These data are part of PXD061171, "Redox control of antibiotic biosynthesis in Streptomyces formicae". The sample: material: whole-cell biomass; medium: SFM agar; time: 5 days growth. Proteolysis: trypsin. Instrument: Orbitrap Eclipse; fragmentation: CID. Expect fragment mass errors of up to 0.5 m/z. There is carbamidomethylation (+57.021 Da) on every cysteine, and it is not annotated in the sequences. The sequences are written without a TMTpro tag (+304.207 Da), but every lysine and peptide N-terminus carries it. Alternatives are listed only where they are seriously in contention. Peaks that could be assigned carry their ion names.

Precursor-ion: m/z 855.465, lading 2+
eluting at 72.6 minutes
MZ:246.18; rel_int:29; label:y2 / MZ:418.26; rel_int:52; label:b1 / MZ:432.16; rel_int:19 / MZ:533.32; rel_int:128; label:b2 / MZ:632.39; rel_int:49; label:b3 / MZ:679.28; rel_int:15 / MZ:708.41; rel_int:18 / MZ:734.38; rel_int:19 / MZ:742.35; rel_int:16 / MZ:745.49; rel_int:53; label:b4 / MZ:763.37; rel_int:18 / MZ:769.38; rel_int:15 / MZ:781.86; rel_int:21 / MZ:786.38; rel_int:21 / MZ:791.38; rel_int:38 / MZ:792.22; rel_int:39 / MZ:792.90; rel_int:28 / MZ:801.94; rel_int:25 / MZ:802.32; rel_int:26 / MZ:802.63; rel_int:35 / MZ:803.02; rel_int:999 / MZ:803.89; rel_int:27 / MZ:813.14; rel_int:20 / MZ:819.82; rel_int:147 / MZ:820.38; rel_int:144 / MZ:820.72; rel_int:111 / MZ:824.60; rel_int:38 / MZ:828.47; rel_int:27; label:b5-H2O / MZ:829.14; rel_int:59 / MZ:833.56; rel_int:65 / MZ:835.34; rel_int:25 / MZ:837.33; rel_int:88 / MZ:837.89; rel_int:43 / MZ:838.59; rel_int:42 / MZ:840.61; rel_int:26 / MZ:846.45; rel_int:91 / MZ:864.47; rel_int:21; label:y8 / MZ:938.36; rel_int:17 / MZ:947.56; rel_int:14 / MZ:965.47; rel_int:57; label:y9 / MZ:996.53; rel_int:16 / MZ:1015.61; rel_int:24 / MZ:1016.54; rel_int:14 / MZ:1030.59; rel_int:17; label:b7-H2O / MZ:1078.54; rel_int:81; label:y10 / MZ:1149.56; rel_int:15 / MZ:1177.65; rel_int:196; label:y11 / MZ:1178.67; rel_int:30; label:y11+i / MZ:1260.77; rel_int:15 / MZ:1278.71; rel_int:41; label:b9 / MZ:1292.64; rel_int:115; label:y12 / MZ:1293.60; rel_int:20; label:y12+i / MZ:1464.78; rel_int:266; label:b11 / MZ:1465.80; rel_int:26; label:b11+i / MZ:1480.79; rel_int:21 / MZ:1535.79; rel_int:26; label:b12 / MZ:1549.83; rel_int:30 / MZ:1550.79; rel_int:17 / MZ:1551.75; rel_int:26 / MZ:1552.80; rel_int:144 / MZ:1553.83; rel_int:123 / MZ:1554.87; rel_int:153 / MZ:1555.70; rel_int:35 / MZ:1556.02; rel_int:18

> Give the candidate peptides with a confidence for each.
LDVLTTTTEADAR (prob. 99%)

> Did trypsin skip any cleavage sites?
Zero.